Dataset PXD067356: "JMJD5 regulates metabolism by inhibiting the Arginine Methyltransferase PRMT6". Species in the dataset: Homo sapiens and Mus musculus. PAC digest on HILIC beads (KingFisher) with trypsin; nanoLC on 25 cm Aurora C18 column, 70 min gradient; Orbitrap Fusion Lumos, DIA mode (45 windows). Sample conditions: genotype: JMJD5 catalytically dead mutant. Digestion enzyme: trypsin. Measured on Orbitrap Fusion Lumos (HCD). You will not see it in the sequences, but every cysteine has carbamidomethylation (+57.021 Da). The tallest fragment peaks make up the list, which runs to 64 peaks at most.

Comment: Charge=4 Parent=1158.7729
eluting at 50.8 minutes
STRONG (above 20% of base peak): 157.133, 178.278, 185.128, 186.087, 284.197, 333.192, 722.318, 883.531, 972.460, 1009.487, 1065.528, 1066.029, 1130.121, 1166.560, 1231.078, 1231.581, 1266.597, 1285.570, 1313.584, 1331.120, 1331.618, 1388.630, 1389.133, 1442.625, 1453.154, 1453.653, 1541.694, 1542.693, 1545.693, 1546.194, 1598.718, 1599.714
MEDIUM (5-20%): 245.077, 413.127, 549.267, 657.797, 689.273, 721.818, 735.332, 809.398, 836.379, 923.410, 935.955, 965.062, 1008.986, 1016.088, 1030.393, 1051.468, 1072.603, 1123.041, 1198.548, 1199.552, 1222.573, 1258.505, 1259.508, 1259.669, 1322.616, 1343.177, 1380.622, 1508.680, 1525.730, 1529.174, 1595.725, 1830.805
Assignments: 333.192 is y2 | 549.267 is y4 | 735.332 is y6 | 836.379 is y7 | 923.410 is y8 | 1051.468 is y9 | 1285.570 is y11 | 1008.986 is y17(2+) | 1065.528 is y18(2+) | 1123.041 is y19(2+) | 1166.560 is y20(2+) | 1231.078 is y21(2+) | 1266.597 is y22(2+) | 1331.120 is y23(2+) | 1388.630 is y24(2+) | 1453.154 is y25(2+) | 1545.693 is y27(2+) | 185.128 is b2 | 284.197 is b3 | 809.398 is b7 | 972.460 is b8 | 1198.548 is b10 | 1313.584 is b11 | 1442.625 is b12 | 721.818 is b12(2+) | 1541.694 is b13 | 1598.718 is b14 | 1222.573 is y21-NH3(2+) | 1322.616 is y23-NH3(2+) | 1508.680 is y26-NH3(2+) | 157.133 is a2 | 186.087 is GQ internal | 245.077 is ED internal | 722.318 is b12(2+) isotope | 1009.487 is y17(2+) isotope | 1066.029 is y18(2+) isotope | 1199.552 is b10 isotope | 1231.581 is y21(2+) isotope | 1331.618 is y23(2+) isotope | 1389.133 is y24(2+) isotope | 1453.653 is y25(2+) isotope | 1542.693 is b13 isotope | 1546.194 is y27(2+) isotope | 1599.714 is b14 isotope
Likeliest peptide: ALVLDCHYPEDEVGQEDEAESDIFSIREVSFQSTGESEWK picked at isotope +1 (0.90)
PTMs: only the fixed ones | Calculated mass: 4630.0606 Da | Matched intensity: 81% | Bonds covered: 25 of 39 | Protein: Complement component 1 Q subcomponent-binding protein, mitochondrial (C1QBP, Q07021) | Protein positions: 181-220 | Organism: Homo sapiens | Order taken from the database: A1-L2, L4-H7, P9-E10, F24-V29, S30-F31, G35-E36, S37-E38, W39-K40